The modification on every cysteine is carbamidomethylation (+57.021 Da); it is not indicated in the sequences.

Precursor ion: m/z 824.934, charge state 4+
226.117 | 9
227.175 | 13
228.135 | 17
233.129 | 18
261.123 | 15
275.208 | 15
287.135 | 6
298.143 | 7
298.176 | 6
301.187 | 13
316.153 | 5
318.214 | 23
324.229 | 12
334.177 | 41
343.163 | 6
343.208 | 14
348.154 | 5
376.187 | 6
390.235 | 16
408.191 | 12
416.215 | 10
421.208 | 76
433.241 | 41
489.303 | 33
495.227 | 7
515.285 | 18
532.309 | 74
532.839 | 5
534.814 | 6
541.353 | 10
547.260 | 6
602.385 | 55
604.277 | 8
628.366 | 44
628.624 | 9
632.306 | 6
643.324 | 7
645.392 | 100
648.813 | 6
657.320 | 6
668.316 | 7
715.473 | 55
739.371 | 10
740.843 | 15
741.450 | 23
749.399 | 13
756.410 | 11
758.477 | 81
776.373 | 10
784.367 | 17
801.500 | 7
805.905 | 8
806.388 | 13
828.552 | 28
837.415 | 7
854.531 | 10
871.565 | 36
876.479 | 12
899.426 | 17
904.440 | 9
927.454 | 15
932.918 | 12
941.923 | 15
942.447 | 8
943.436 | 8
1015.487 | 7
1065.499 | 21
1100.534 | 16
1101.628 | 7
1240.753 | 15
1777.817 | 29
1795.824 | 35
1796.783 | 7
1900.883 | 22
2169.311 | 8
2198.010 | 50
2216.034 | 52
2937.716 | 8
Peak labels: 645.392 y5; 758.477 y6; 421.208 b4; 532.309 y4; 2216.034 b20; 2198.010 b20-H2O; 628.366 y5-NH3; 334.177 b3; 433.241 y3; 871.565 y7; 741.450 y6-NH3; 318.214 y2; 1900.883 b17; 515.285 y4-NH3; 233.129 internal-PY-CO; 261.123 internal-PY; 927.454 b8; 227.175 internal-LL; 301.187 y2-NH3; 806.388 b14-H2O(2+); 749.399 internal-PYFVNK; 324.229 internal-PLL; 408.191 internal-PYF; 541.353 y9(2+); 854.531 y7-NH3; 416.215 y3-NH3; 495.227 internal-SPYF; 298.176 internal-LSP; 287.135 internal-DK[Carbamyl]; 532.839 y9-NH3(2+); 348.154 internal-SPY; 316.153 internal-LDS
Putative peptide: GYLSPYFVNKPDTM[Oxidation]AAELDSPLLLLVDK[Carbamyl]K (40%)
Neutral mass: 3295.707 Da

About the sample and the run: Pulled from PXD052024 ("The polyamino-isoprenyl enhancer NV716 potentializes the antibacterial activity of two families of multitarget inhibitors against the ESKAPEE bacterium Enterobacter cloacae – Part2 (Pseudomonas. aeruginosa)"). Sample organism: Pseudomonas aeruginosa BWHPSA046. The sample: strain: PAO1; material: total cell lysate; extract: streptavidin enrichment of desthiobiotin-clicked proteins. Proteins were subjected to digestion with trypsin. Data were collected on Q Exactive Plus. Where isotope peaks gave a fragment's charge, it was converted to its singly charged m/z.